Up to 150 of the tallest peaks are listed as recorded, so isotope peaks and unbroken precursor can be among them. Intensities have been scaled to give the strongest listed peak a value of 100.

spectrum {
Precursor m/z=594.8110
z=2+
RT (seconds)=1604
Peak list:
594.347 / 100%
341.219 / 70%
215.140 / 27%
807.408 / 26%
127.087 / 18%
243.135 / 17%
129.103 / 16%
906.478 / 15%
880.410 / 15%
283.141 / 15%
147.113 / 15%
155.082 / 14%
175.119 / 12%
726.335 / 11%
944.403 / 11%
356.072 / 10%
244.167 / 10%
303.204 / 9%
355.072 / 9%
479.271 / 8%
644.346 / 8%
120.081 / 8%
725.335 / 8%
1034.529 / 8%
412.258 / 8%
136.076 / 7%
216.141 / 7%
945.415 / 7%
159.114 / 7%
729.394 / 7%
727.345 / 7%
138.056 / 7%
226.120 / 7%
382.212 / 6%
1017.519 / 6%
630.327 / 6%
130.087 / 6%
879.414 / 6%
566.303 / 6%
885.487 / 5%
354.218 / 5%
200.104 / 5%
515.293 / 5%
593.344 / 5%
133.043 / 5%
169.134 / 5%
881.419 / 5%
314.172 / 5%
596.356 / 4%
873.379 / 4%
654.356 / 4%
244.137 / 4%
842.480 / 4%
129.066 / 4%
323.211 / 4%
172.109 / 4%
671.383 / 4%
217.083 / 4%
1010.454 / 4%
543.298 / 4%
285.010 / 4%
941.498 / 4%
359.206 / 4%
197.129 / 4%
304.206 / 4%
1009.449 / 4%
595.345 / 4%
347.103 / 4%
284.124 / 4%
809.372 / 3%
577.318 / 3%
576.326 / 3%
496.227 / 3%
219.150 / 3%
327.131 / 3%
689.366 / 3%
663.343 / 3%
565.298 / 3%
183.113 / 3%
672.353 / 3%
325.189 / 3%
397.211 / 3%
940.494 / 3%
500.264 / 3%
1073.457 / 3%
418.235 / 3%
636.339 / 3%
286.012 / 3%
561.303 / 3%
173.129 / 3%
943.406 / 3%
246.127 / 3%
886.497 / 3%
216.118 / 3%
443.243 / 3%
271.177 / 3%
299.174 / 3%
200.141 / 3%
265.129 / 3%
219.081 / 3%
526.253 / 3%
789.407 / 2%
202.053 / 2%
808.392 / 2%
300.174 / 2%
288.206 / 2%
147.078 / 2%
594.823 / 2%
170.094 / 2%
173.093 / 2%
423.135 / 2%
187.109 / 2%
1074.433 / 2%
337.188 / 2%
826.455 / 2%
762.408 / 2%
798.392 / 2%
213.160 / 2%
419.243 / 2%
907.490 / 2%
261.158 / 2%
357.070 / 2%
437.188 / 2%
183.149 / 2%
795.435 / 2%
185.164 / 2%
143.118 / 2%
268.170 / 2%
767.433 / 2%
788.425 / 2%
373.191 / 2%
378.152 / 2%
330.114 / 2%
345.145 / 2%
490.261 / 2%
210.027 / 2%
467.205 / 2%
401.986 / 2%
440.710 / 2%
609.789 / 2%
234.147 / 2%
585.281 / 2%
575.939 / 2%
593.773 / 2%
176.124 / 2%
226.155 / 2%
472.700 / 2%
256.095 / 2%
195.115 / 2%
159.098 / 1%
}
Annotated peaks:
147.11  y1 +K
244.17  y2 +P
341.22  y3 +P
412.26  y4 +A
543.30  y5 +M
644.35  y6 +T
807.41  y7 +Y
906.48  y8 +V
1034.53  y9 +Q
566.30  y10++ +P
155.08  b2 +GP
283.14  b3 +Q
382.21  b4 +V
129.10  y1-H2O
130.09  y1-NH3
226.16  y2-H2O
323.21  y3-H2O
789.41  y7-H2O
1017.52  y9-NH3
265.13  b3-H2O
127.09  a2
354.22  a4
325.19  internal PQV
136.08  imm(Y)
907.49  y8 isotope
What it could be: {"GPQVYTMAPPK": "secure"}
Modified residues: none
Elemental formula: C54H85N13O15S
Share of listed intensity explained: 32%
Bonds covered: 10 of 10
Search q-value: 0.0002
Order not shown by the fragments: none
Likely also present: LEAM[Oxidation]C[Carbamidomethyl]FDGVK (2+, m/z 593.27): b2 243.14, y3 303.20, b3 314.17, y5 565.30, y6 725.34, y8 943.41

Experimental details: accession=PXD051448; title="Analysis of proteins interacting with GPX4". Species sampled: Homo sapiens. Conditions of this sample: strain: A375; material: cell lysate; genotype: empty vector; extract: anti-Flag immunoprecipitation. Digestion was done with trypsin. The instrument in this experiment was LTQ Orbitrap; ions were fragmented by HCD.